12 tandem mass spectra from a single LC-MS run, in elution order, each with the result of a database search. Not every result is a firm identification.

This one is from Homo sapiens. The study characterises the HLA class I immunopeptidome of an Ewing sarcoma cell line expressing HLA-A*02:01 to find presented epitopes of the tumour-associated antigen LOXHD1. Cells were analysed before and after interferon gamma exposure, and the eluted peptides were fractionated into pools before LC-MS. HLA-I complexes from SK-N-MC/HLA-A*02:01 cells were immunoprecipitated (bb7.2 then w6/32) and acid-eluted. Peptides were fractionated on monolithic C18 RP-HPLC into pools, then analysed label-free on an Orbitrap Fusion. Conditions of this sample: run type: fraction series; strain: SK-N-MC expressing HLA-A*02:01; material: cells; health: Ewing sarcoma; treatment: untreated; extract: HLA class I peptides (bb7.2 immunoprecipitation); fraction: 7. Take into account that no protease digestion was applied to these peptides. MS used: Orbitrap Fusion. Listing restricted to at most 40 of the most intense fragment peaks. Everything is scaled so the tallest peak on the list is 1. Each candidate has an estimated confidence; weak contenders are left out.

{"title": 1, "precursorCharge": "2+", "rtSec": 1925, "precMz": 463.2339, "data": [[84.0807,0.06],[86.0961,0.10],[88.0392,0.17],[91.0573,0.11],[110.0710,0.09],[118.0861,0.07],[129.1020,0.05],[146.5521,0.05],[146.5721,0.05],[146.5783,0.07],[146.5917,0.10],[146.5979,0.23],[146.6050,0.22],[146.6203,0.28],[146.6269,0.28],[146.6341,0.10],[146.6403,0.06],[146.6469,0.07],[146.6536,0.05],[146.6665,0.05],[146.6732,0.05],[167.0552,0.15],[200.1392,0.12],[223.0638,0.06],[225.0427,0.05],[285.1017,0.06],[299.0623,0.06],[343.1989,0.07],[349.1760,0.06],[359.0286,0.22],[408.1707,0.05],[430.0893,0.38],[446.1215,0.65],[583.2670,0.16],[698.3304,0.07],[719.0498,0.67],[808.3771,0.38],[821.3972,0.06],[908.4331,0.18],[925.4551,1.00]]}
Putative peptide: NLM[+15.9949]HAPQV, doubtful, 35%
Explained peaks:
86.0961	imm. L/I
110.0710	imm. H
118.0861	y1
200.1392	a2
343.1989	y3
583.2670	b5
698.3304	y6
808.3771	b7
925.4551	p

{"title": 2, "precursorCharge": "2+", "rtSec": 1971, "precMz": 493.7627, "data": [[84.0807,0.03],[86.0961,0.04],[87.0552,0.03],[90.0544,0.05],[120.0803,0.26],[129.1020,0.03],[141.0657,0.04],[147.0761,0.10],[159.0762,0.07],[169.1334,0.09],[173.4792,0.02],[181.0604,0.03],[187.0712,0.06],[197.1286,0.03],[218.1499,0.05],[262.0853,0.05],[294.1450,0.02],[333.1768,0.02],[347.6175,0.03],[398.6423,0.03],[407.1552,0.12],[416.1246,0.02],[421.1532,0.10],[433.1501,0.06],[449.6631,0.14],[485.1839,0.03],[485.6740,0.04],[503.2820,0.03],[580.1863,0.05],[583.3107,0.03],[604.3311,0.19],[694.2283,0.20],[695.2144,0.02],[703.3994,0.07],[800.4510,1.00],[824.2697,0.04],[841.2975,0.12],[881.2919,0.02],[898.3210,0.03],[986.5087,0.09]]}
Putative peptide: unknown

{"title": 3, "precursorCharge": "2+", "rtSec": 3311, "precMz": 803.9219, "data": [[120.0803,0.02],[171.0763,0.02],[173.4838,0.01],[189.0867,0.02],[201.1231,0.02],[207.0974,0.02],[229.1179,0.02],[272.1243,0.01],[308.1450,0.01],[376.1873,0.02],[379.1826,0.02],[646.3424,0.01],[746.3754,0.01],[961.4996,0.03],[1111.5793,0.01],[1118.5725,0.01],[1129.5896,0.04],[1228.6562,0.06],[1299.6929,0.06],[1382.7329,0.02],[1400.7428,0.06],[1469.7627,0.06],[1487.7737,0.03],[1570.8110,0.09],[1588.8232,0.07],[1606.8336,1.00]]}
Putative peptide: EVFLQEKSPAVATST, confident, 99%
Explained peaks:
120.0803	imm. F
189.0867	y2-H2O
201.1231	a2
207.0974	y2
229.1179	b2
308.1450	y3
376.1873	b3
379.1826	y4
646.3424	y7
746.3754	b6
961.4996	b8
1111.5793	b10-H2O
1118.5725	y11
1129.5896	b10
1228.6562	b11
1299.6929	b12
1382.7329	b13-H2O
1400.7428	b13
1469.7627	b14-H2O
1487.7737	b14
1606.8336	p

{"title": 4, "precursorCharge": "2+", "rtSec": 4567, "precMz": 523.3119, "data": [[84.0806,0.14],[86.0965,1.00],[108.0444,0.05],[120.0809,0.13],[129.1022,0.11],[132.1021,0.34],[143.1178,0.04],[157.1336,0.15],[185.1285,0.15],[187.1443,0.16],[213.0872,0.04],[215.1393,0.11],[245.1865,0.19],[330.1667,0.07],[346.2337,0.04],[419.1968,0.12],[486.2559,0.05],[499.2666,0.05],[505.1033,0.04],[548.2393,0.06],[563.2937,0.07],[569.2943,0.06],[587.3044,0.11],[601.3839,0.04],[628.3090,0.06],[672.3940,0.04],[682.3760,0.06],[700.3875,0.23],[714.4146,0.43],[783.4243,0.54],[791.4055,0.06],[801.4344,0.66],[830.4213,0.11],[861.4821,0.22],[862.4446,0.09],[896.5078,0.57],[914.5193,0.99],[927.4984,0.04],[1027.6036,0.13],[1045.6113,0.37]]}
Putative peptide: KLEDTITLI, fairly confident, 95%
Explained peaks:
84.0806	imm. K-NH3
86.0965	imm. L/I
132.1021	y1
187.1443	int(TI-CO)
215.1393	int(TI)
245.1865	y2
330.1667	int(DTI)
346.2337	y3
486.2559	b4
569.2943	b5-H2O
587.3044	b5
672.3940	a6
682.3760	b6-H2O
700.3875	b6
783.4243	b7-H2O
801.4344	b7
896.5078	b8-H2O
914.5193	b8
1045.6113	p
Probably co-isolated: ALAGWEPM[+15.9949]GV, charge 2, m/z 523.75; its peaks: b2 185.1285, y4 419.1968, b5 499.2666, y5 548.2393, b6 628.3090

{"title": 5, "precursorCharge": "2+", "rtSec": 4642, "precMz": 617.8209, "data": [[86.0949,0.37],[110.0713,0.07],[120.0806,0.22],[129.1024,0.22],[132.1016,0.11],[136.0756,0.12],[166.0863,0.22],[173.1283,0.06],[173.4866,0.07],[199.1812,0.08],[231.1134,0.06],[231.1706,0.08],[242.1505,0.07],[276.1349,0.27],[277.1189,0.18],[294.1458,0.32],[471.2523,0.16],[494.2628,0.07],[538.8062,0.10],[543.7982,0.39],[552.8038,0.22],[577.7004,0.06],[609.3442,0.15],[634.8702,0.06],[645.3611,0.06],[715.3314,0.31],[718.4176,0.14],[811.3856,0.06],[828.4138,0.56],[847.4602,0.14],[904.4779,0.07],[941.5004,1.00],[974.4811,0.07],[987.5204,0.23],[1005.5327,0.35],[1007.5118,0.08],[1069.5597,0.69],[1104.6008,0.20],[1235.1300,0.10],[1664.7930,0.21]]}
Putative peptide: KLDDNELIQF, fairly confident, 90%
Explained peaks:
86.0949	imm. L/I
120.0806	imm. F
166.0863	y1
242.1505	int(IQ)
276.1349	y2-H2O
277.1189	y2-NH3
294.1458	y2
471.2523	b8²⁺
715.3314	b6
811.3856	b7-NH3
828.4138	b7
941.5004	b8
1069.5597	b9

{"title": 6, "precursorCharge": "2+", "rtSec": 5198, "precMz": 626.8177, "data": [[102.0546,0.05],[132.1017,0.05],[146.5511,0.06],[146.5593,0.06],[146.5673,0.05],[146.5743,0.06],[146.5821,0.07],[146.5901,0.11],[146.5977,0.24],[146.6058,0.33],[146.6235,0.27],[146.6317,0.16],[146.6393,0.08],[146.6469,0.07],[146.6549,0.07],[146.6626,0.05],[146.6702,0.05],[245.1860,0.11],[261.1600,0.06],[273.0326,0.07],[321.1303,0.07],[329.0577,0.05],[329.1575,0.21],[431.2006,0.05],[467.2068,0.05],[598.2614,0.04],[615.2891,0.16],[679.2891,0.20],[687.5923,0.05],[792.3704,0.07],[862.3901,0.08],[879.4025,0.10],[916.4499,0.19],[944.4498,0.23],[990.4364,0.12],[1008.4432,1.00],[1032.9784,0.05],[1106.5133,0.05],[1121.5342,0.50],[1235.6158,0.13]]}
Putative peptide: RM[+15.9949]YPDLSELL, confident, 98%
Explained peaks:
102.0546	imm. E
132.1017	y1
245.1860	y2
431.2006	b7-H2O²⁺
467.2068	b3
615.2891	b5-CH4SO
679.2891	b5
792.3704	b6
879.4025	b7
944.4498	b8-CH4SO
990.4364	b8-H2O
1008.4432	b8
1121.5342	b9

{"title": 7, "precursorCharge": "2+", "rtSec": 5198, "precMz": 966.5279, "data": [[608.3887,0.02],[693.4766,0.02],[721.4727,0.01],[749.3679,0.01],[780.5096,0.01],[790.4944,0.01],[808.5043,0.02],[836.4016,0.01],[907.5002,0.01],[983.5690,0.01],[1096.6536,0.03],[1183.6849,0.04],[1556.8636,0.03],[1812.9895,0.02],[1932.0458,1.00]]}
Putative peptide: FIDPRLLQISPSSGTTVT, fairly confident, 90%
Explained peaks:
749.3679	y8
836.4016	y9
983.5690	b8
1096.6536	b9
1183.6849	b10
1556.8636	y15
1812.9895	b17
1932.0458	p

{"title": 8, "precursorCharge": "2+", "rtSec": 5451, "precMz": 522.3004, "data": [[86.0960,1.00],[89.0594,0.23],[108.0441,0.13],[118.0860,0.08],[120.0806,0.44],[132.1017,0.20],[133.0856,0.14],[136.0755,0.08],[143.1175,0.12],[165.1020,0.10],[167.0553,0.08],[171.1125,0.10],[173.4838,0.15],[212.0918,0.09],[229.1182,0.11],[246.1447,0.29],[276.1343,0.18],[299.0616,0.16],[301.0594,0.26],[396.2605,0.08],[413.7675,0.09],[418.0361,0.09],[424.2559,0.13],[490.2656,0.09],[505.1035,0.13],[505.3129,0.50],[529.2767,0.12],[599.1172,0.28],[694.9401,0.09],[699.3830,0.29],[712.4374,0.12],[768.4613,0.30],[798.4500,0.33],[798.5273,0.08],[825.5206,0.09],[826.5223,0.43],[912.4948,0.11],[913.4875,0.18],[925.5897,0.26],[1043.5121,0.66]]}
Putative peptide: unidentified

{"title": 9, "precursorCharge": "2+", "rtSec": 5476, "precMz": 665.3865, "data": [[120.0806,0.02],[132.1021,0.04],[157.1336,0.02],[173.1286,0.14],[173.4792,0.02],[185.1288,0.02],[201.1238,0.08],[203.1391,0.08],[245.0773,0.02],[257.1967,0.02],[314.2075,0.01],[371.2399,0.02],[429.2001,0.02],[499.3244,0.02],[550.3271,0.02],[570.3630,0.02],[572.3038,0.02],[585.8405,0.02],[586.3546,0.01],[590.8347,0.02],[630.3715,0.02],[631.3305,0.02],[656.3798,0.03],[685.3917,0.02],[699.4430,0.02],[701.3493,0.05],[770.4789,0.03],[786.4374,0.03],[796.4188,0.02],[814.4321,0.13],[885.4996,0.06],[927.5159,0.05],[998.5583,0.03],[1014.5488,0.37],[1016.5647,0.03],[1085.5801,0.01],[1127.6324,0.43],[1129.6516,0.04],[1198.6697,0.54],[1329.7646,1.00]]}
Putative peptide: SILGKSLADELAL, confident, 99%
Explained peaks:
132.1021	y1
173.1286	a2
185.1288	y2-H2O
201.1238	b2
203.1391	y2
245.0773	int(DE)
314.2075	b3
429.2001	int(LADE)
499.3244	b5
586.3546	b6
590.8347	b12-H2O²⁺
631.3305	y6
656.3798	p-H2O²⁺
699.4430	b7
770.4789	b8
885.4996	b9
998.5583	y10-H2O
1014.5488	b10
1016.5647	y10
1127.6324	b11
1129.6516	y11
1198.6697	b12
1329.7646	p

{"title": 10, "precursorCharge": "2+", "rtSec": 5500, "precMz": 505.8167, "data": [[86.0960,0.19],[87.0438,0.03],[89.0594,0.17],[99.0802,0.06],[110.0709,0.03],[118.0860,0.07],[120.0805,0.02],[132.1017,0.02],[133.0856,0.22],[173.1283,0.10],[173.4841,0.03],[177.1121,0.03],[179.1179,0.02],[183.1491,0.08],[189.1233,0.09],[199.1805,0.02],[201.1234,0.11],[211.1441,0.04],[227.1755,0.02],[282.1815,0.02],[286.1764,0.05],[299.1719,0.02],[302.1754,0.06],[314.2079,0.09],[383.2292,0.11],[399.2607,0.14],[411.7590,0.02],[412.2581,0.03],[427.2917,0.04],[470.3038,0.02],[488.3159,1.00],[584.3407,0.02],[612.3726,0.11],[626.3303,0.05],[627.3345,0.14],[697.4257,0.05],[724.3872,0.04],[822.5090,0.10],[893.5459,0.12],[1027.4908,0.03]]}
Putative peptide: SLIIGQPIAV, fairly confident, 95%
Explained peaks:
86.0960	imm. L/I
118.0860	y1
173.1283	a2
189.1233	y2
201.1234	b2
282.1815	int(PIA)
299.1719	int(IGQ)
314.2079	b3
399.2607	y4
412.2581	int(IIGQ)
427.2917	b4
584.3407	y6
612.3726	b6
697.4257	y7
822.5090	b8
893.5459	b9

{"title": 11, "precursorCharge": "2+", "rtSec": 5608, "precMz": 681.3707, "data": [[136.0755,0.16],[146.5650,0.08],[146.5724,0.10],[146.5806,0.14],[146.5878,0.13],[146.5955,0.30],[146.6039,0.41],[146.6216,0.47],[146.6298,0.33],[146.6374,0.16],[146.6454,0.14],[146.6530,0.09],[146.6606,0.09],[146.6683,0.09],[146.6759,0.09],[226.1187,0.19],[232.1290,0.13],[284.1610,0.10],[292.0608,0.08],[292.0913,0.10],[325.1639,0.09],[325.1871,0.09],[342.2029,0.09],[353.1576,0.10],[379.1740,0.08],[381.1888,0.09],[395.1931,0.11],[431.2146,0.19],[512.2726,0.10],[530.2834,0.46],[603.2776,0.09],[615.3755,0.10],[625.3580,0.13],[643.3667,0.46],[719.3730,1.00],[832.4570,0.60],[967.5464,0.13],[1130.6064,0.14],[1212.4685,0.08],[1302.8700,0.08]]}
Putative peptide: STLEVLPQVYNV, fairly confident, 90%
Explained peaks:
136.0755	imm. Y
226.1187	int(PQ)
232.1290	y2
284.1610	b3-H2O
325.1871	int(PQV)
342.2029	int(LEV)
395.1931	y3
431.2146	b4
512.2726	b5-H2O
530.2834	b5
615.3755	a6
625.3580	b6-H2O
643.3667	b6
719.3730	y6
832.4570	y7
967.5464	b9
1130.6064	b10

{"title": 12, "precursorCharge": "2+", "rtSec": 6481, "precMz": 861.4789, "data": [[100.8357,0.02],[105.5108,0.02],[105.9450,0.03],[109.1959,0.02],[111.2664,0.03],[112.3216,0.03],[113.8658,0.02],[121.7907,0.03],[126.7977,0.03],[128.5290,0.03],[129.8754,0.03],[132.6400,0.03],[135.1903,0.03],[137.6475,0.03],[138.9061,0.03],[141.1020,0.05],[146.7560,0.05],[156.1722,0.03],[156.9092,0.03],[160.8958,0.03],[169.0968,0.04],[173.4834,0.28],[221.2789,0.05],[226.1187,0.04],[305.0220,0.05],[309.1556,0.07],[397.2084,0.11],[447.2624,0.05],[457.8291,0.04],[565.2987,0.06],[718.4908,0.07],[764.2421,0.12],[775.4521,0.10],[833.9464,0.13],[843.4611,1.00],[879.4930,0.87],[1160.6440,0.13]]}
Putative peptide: no confident match